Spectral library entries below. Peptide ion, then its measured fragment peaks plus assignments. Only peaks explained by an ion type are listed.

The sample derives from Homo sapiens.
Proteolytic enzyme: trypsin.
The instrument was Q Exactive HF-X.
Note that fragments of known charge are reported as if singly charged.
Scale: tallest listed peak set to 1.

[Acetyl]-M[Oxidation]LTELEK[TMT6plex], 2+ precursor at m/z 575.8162
productMz 102.055; rel 0.07; assignment imm(E)
productMz 162.058; rel 0.97; assignment a1
productMz 190.053; rel 0.36; assignment b1
productMz 197.128; rel 0.12; assignment int(LT-H2O)
productMz 203.103; rel 0.20; assignment int(TE-CO)
productMz 213.087; rel 0.09; assignment int(TE-H2O)
productMz 215.139; rel 0.08; assignment int(LT)
productMz 230.170; rel 0.51; assignment tag ion
productMz 231.098; rel 0.28; assignment int(TE)
productMz 243.134; rel 0.05; assignment int(EL)
productMz 275.143; rel 0.38; assignment a2
productMz 303.137; rel 0.39; assignment b2
productMz 376.276; rel 1.00; assignment y1
productMz 386.174; rel 0.82; assignment b3-H2O
productMz 404.185; rel 0.11; assignment b3
productMz 487.308; rel 0.13; assignment y2-H2O
productMz 505.320; rel 0.93; assignment y2
productMz 515.217; rel 0.12; assignment b4-H2O
productMz 618.405; rel 0.72; assignment y3
productMz 729.438; rel 0.08; assignment y4-H2O
productMz 747.447; rel 0.20; assignment y4
productMz 848.495; rel 0.17; assignment y5
productMz 1150.622; rel 0.46; assignment precursor
Est. probability: 0.99

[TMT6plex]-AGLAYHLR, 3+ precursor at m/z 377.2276
productMz 110.071; rel 0.69; assignment imm(H)
productMz 112.087; rel 0.04; assignment imm(R-NH3)
productMz 136.076; rel 1.00; assignment imm(Y)
productMz 158.092; rel 0.10; assignment y1-NH3
productMz 175.119; rel 0.59; assignment y1
productMz 213.134; rel 0.39; assignment y3++
productMz 223.155; rel 0.11; assignment int(HL-CO)
productMz 230.170; rel 0.72; assignment tag ion
productMz 251.150; rel 0.12; assignment int(HL)
productMz 271.176; rel 0.08; assignment y2-NH3
productMz 273.134; rel 0.04; assignment int(YH-CO)
productMz 273.212; rel 0.07; assignment a1
productMz 288.203; rel 0.48; assignment y2
productMz 301.129; rel 0.16; assignment int(YH)
productMz 301.207; rel 0.20; assignment b1
productMz 330.234; rel 0.09; assignment a2
productMz 358.228; rel 0.93; assignment b2
productMz 372.166; rel 0.07; assignment int(AYH)
productMz 408.235; rel 0.10; assignment y3-NH3
productMz 414.213; rel 0.04; assignment int(YHL)
productMz 425.262; rel 0.61; assignment y3
productMz 443.318; rel 0.45; assignment a3
productMz 471.313; rel 0.95; assignment b3
productMz 514.355; rel 0.11; assignment a4
productMz 542.350; rel 0.52; assignment b4
productMz 571.298; rel 0.03; assignment y4-NH3
productMz 588.325; rel 0.36; assignment y4
productMz 659.362; rel 0.16; assignment y5
productMz 677.418; rel 0.05; assignment a5
productMz 705.414; rel 0.05; assignment b5
productMz 829.466; rel 0.02; assignment y7
Est. probability: 0.99

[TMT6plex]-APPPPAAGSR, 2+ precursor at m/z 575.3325
productMz 112.087; rel 0.10; assignment imm(R-NH3)
productMz 158.092; rel 0.25; assignment y1-NH3
productMz 175.119; rel 0.82; assignment y1
productMz 230.170; rel 0.95; assignment tag ion
productMz 273.212; rel 0.59; assignment a1
productMz 287.135; rel 0.09; assignment int(AAGS)
productMz 301.207; rel 0.71; assignment b1
productMz 302.144; rel 0.09; assignment y3-NH3
productMz 398.259; rel 0.13; assignment b2
productMz 558.299; rel 0.12; assignment y6
productMz 638.325; rel 0.08; assignment y7-NH3
productMz 655.352; rel 0.65; assignment y7
productMz 735.378; rel 0.15; assignment y8-NH3
productMz 752.405; rel 0.63; assignment y8
productMz 832.432; rel 0.15; assignment y9-NH3
productMz 849.458; rel 1.00; assignment y9
productMz 1149.653; rel 0.64; assignment precursor
Est. probability: 0.99